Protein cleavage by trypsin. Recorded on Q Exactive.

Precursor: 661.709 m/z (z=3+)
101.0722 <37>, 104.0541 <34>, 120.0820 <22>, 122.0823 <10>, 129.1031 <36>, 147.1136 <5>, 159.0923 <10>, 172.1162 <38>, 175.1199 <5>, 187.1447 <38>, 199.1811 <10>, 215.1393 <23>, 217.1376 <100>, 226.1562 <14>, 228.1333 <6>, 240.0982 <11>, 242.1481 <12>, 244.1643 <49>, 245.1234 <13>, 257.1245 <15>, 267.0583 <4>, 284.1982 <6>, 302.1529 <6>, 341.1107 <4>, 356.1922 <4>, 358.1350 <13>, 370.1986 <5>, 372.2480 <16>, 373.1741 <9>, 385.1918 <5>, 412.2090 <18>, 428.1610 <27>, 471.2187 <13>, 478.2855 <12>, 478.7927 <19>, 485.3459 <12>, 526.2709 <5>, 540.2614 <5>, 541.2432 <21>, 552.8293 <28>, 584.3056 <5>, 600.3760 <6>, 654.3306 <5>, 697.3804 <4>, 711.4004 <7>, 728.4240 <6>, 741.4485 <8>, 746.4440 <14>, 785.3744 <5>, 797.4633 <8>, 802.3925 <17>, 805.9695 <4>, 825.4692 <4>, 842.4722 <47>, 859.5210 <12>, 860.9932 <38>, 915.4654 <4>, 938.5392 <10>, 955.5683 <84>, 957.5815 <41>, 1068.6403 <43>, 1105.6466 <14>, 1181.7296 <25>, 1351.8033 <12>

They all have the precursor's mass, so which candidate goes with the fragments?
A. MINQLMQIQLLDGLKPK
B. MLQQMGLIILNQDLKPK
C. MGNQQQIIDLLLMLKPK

B, that is, MLQQMGLIILNQDLKPK. Tally of matched b and y ions: 3 for A, 13 for B and 3 for C.

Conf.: near certain, 99%
Peak assignments: 217.1376 [a2], 955.5683 [y8], 244.1643 [y2], 842.4722 [y7], 1068.6403 [y9], 860.9932 [y15-H2O^2], 101.0722 [imm. Q], 129.1031 [y1-H2O], 104.0541 [imm. M], 1181.7296 [y10], 802.3925 [b7], 257.1245 [int. QQ], 226.1562 [y2-H2O], 471.2187 [int. LNQD], 358.1350 [int. NQD], 242.1481 [int. LQ], 485.3459 [y4], 478.2855 [y8^2], 938.5392 [y8-NH3], 797.4633 [y14-NH3^2], 711.4004 [y6-NH3], 600.3760 [y5], 284.1982 [int. GLI], 302.1529 [int. MGL], 228.1333 [int. LN], 728.4240 [y6], 147.1136 [y1], 785.3744 [b7-NH3], 805.9695 [y14^2], 915.4654 [b8], 356.1922 [int. LNQ]